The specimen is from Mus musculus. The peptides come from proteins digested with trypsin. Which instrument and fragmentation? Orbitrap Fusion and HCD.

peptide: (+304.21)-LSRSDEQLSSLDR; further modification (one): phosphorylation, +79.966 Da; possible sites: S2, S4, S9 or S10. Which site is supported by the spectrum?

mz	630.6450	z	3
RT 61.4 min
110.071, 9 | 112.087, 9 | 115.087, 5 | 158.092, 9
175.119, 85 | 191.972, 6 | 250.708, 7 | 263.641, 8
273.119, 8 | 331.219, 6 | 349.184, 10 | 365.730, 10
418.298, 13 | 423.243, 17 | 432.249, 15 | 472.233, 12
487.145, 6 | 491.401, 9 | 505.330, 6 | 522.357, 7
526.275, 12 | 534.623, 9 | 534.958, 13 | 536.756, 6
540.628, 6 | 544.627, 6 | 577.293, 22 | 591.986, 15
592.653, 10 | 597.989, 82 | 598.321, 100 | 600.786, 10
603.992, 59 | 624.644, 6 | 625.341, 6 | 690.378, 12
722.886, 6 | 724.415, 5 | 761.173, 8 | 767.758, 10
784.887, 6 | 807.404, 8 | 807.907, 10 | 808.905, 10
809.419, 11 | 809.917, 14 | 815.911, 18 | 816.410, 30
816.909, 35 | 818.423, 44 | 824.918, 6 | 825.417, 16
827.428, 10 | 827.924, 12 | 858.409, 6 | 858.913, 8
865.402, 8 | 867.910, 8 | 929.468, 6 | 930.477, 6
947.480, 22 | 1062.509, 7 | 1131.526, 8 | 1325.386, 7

Assigned site S4: (+304.21)-LSRS(+79.97)DEQLSSLDR. Putting the modification on S4 matches b3^2 at 331.219 and b2 at 505.330; putting it on S2 does not. Looking at y5 at 577.293, y6 at 690.378 and y8 at 947.480, the match is with S4, not with S9. Modification at S4 explains y5 at 577.293, y6 at 690.378 and y8 at 947.480; modification at S10 does not.

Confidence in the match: 99%
Explained peaks: 175.119 [y1], 577.293 [y5], 690.378 [y6], 947.480 [y8], 1062.509 [y9], 418.298 [b1], 505.330 [b2], 331.219 [b3^2], 472.233 [b5^2], 536.756 [b6^2], 600.786 [b7^2], 858.409 [b12^2], 158.092 [y1-NH3], 273.119 [y2-NH3], 929.468 [y8-H2O], 1131.526 [y10-H3PO4], 365.730 [b4-H3PO4^2], 423.243 [b5-H3PO4^2], 809.419 [b12-H3PO4^2], 597.989 [prec-H3PO4^3], 624.644 [prec-H2O^3], 112.087 [immonium R-NH3], 598.321 [prec-H3PO4^3 13C], 809.917 [b12-H3PO4^2 13C], 858.913 [b12^2 13C], 930.477 [y8-H2O 13C]